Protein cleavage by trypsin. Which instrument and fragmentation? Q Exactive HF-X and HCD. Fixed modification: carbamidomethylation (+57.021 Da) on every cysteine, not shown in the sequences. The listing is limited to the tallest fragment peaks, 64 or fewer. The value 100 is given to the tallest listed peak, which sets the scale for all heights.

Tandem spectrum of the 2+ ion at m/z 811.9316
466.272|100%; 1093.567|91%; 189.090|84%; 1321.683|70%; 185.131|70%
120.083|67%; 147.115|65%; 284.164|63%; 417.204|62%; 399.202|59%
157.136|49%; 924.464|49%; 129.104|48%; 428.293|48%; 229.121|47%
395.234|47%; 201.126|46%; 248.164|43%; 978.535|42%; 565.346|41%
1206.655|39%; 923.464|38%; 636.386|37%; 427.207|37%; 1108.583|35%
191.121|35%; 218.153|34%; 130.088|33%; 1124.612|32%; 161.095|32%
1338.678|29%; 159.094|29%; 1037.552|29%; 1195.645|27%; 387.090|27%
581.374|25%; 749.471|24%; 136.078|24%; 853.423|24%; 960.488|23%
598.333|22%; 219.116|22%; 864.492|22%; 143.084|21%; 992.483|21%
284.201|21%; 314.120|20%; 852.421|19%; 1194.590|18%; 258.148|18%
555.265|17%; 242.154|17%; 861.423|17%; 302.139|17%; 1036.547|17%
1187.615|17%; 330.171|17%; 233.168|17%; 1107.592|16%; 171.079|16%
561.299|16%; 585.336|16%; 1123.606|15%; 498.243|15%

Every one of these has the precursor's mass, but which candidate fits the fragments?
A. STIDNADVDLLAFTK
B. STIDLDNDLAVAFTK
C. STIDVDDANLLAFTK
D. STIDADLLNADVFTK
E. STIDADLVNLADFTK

B
Matches among the b and y ions: 8 for A, 11 for B, 8 for C, 7 for D and 7 for E.

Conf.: very high
Ions assigned: y1 = 147.115; y2 = 248.164; y3 = 395.234; y4 = 466.272; y5 = 565.346; y6 = 636.386; y7 = 749.471; y8 = 864.492; y9 = 978.535; y10 = 1093.567; y11 = 1206.655; y12 = 1321.683; b2 = 189.090; b4 = 417.204; y1-H2O = 129.104; y1-NH3 = 130.088; b2-H2O = 171.079; b3-H2O = 284.164; a2 = 161.095; internal AVA = 242.154; internal TID = 330.171; F immonium = 120.083
Likely interfering peptide: AIVTEAIATVEASSMK, charge 2, m/z 810.94; its peaks: b2 = 185.131; b3 = 284.201; b6 = 585.336; y8 = 852.421; y9 = 923.464; y10 = 1036.547; y11 = 1107.592